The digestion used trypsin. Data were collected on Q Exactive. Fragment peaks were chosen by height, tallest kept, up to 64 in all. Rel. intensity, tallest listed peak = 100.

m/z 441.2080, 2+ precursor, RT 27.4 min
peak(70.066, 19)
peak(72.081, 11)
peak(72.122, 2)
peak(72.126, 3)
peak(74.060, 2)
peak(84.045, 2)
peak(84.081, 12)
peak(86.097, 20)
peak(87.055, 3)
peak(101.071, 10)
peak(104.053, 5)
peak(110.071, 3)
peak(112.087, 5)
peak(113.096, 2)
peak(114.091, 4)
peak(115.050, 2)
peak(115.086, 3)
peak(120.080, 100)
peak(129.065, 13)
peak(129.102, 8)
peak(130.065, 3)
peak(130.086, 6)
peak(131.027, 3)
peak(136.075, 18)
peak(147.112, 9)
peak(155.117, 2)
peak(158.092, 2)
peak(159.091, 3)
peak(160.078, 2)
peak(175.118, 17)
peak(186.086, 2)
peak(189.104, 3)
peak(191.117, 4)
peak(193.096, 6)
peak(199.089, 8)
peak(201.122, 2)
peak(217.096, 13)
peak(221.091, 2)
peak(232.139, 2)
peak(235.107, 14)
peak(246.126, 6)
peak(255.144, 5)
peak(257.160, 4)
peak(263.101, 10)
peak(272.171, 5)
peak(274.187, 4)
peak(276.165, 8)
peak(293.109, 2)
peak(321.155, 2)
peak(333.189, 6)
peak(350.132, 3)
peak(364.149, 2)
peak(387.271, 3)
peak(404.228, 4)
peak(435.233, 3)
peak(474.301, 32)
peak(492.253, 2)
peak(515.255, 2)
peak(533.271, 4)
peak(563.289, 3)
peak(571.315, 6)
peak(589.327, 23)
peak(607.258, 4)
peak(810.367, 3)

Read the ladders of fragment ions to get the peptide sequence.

Neutral precursor mass: 880.401 Da, from m/z 441.2080 at charge 2+.

y ladder (C-terminus first), start = water + proton (19.018):
y1 147.112: +128.094 = K
y2 333.189: +186.077 = W
y3 404.228: +71.039 = A
y4 533.271: +129.043 = E
y? 810.367: +277.096 = tentatively N + Y, order unknown
From the last y ion up to MH+: 71.04 = A

With a proton (1.007) as the starting point, the b ladder from the N-terminus reads:
b? 129.065: +128.058 = tentatively Q, or A + G, order unknown
b? 186.086: +57.021 = G

Between the cleavages of b 129.065 and y 810.367, by the precursor mass: 57.02 = G
Between the cleavages of b 186.086 and y 533.271, by the precursor mass: 163.06 = Y

The matched peptide reads AGGYEAWK and has a calculated mass of 880.408 Da.

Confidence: 0.99
Matched peaks: 84.045 Imm-E-H2O; 84.081 Imm-K-NH3; 101.071 a2; 129.065 b2; 129.102 y1-H2O; 130.086 y1-NH3; 136.075 Imm-Y; 147.112 y1; 158.092 a3; 159.091 Imm-W; 186.086 b3; 333.189 y2; 404.228 y3; 515.255 y4-H2O; 533.271 y4; 810.367 y7